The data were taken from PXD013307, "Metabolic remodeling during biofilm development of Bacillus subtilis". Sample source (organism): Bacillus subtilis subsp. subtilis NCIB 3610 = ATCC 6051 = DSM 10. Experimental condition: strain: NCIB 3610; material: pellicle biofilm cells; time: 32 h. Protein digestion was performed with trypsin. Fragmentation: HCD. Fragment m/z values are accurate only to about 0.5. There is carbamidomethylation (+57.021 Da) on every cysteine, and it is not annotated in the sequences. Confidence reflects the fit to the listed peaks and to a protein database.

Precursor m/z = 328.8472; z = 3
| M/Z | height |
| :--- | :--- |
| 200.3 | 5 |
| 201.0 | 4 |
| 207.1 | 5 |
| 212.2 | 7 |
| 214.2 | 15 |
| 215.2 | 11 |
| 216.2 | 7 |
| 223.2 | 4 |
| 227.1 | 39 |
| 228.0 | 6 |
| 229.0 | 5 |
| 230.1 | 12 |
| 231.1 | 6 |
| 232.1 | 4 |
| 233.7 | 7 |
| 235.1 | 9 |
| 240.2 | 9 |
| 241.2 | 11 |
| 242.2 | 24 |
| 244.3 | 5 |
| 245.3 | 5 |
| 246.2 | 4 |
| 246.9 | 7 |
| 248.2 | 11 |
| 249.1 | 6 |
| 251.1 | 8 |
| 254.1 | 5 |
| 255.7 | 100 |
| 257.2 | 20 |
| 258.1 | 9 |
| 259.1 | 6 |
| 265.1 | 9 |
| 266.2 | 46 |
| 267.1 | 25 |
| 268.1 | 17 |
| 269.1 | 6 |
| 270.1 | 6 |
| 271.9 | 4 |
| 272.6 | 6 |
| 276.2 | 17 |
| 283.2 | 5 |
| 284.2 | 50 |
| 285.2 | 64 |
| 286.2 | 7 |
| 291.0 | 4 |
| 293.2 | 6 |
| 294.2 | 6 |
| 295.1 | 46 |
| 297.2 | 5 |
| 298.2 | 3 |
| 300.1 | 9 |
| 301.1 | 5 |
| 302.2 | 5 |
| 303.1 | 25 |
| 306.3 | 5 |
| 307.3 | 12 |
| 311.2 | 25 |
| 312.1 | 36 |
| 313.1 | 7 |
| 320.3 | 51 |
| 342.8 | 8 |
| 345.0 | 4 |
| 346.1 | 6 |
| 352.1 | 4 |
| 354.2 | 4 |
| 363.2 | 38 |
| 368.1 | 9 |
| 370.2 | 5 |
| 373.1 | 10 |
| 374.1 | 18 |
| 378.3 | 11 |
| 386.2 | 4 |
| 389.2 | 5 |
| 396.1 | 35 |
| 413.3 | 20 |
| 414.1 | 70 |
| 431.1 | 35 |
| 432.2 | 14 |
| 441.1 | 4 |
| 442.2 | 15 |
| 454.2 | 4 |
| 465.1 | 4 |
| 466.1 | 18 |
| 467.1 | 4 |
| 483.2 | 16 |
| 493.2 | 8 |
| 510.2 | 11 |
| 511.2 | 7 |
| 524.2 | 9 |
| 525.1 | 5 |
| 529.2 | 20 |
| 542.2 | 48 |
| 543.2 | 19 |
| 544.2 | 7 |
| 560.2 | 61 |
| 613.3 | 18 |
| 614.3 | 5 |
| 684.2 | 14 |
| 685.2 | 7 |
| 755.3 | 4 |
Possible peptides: {"SAAAAFYKR": "90%"}
Modified residues: none; Calculated mass: 983.5189 Da; Mass error: +0.9 ppm; Cleavages seen: 6 of 8; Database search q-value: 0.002; Species: Bacillus subtilis
Fragment ions: 230.1 -> b3, 285.2 -> y2-H2O, 303.1 -> y2, 307.3 -> y4^2, 378.3 -> y6^2, 414.1 -> y7^2, 466.1 -> y3, 467.1 -> y3 M+1, 613.3 -> y4, 614.3 -> y4 M+1, 684.2 -> y5, 685.2 -> y5 M+1, 755.3 -> y6